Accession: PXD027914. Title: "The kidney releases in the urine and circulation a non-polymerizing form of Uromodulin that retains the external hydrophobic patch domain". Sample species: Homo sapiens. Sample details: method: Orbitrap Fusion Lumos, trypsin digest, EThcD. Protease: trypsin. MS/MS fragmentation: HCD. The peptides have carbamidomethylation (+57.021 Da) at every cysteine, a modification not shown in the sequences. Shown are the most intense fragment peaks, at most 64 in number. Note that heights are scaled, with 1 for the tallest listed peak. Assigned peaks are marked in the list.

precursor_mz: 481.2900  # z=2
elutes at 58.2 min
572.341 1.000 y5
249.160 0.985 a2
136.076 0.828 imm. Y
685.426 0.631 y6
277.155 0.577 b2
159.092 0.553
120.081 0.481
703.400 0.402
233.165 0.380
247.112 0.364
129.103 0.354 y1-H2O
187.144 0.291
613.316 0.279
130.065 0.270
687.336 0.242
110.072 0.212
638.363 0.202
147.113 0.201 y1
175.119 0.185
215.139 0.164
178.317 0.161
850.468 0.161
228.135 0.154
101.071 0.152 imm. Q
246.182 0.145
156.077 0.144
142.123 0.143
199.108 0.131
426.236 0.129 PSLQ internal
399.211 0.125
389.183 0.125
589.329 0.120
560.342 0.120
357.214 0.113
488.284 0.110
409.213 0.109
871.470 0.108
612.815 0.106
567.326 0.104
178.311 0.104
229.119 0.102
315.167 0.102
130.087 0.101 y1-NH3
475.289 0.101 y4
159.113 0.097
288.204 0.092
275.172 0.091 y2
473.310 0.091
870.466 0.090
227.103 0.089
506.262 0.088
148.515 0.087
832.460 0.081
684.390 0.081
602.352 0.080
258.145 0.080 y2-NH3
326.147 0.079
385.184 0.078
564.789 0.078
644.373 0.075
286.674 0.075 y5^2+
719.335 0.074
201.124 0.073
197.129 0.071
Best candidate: YIIPSLQK
Chance of being right: 99%
Chemical formula: C46H76N10O12; Error: +1.1 ppm; Backbone bonds with an ion: 5 of 7; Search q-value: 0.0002